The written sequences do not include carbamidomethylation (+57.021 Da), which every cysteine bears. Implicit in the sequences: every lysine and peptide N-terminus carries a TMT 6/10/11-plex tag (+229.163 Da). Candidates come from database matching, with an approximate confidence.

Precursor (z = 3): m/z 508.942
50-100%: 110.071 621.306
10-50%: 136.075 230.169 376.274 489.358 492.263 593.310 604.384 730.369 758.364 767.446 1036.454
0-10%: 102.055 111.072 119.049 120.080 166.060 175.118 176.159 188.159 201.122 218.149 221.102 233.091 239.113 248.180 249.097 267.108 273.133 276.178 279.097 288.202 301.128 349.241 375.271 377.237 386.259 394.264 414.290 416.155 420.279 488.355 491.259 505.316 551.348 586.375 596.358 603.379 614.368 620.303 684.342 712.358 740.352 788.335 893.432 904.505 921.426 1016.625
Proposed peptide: FDEHYDIK - 99%
Formula: C65[13C]8H107N13[15N]2O20; Intensity explained: 90%; Bond coverage: 7 of 7; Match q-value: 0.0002; Order not fixed by the main ion series: none
Assignments: 376.274 [y1]; 489.358 [y2]; 604.384 [y3]; 767.446 [y4]; 904.505 [y5]; 377.237 [b1]; 492.263 [b2]; 621.306 [b3]; 758.364 [b4]; 921.426 [b5]; 1036.454 [b6]; 586.375 [y3-H2O]; 740.352 [b4-H2O]; 349.241 [a1]; 593.310 [a3]; 730.369 [a4]; 893.432 [a5]; 239.113 [internal EH-CO]; 249.097 [internal EH-H2O]; 267.108 [internal EH]; 273.133 [internal HY-CO]; 279.097 [internal YD]; 301.128 [internal HY]; 416.155 [internal HYD]; 102.055 [imm(E)]; 110.071 [imm(H)]; 120.080 [imm(F)]; 136.075 [imm(Y)]; 230.169 [whole tag]

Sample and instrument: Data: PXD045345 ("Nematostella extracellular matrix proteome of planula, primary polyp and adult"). The sample was taken from Nematostella vectensis. The sample: material: decellularized mesoglea (extracellular matrix). Proteolytic enzyme: trypsin. Acquisition instrument: Q Exactive.